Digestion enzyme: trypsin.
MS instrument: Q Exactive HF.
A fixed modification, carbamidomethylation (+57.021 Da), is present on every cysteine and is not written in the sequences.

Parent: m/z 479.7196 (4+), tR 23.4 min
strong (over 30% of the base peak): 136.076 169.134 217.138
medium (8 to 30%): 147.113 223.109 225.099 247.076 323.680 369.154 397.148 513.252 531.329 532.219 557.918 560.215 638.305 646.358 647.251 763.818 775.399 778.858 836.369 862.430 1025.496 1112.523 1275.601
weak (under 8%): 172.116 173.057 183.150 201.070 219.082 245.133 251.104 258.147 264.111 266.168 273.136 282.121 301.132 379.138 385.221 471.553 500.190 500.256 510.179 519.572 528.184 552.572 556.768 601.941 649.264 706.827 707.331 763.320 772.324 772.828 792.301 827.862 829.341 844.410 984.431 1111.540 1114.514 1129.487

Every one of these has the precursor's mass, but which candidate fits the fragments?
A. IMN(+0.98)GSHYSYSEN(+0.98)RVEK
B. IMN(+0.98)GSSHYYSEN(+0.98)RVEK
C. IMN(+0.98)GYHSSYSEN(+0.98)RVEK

A

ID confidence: very strong, 99%
Identified fragments: imm(Y) at 136.076, y1 at 147.113, int. N(+0.98)G at 173.057, a2 at 217.138, int. MN(+0.98)-CO at 219.082, int. YS-CO at 223.109, int. SH at 225.099, b2 at 245.133, int. MN(+0.98) at 247.076, int. YS at 251.104, y2-H2O at 258.147, int. GSH-H2O at 264.111, y4++ at 266.168, int. HY-CO at 273.136, int. GSH at 282.121, int. HY at 301.132, y5++ at 323.680, int. RVE at 385.221, int. N(+0.98)GSH at 397.148, y11+++ at 471.553, y8++ at 513.252, y13+++ at 519.572, y4 at 531.329, y9++ at 556.768, y14+++ at 557.918, y10++ at 638.305, y5 at 646.358, y11++ at 706.827, y11++ M+1 at 707.331, y6 at 775.399, y13++ at 778.858, y14-NH3++ at 827.862, y14++ at 836.369, y7-H2O at 844.410, y7 at 862.430, y8 at 1025.496, y9 at 1112.523, y10 at 1275.601